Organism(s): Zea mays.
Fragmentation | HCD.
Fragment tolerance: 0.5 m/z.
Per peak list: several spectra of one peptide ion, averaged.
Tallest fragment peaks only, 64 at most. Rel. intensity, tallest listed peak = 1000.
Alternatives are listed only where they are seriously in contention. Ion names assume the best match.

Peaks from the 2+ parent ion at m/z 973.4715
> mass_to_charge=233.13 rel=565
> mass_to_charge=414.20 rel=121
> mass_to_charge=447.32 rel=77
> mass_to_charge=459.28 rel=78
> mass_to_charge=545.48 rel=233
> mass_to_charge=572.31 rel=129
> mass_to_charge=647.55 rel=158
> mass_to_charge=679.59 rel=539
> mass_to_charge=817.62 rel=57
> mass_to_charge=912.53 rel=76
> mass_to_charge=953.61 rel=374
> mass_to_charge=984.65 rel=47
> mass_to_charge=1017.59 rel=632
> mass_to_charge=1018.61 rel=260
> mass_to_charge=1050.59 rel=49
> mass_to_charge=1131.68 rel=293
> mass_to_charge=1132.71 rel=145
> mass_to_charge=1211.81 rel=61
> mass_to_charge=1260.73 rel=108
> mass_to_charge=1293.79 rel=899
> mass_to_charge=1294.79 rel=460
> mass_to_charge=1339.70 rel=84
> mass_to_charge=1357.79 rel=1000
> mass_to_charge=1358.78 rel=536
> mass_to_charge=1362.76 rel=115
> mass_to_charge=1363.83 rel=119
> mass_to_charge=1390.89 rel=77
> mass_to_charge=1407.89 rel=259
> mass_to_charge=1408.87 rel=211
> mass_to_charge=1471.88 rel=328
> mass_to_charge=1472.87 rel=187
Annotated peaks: y4 545.48; y8 1017.59; y9 +N 1131.68; y10 +E 1260.73; y11 +P 1357.79; y11^2 679.59; y12 +N 1471.88; b2 +TM 233.13; y11-H2O 1339.70; b5-NH3 572.31; b8-NH3 912.53; a4 447.32; y8 isotope 1018.61; y9 isotope 1132.71; y11 isotope 1358.78; y12 isotope 1472.87
Candidate peptides:
1) TMEINPENPIM(+15.99)DELRK [good, 90%]
Mods: oxidation on M11; Matched intensity: 63%; Cleavages seen: 7 of 15; Order not shown by the fragments: T1-M2, E3-I4, P9-D12, E13-K16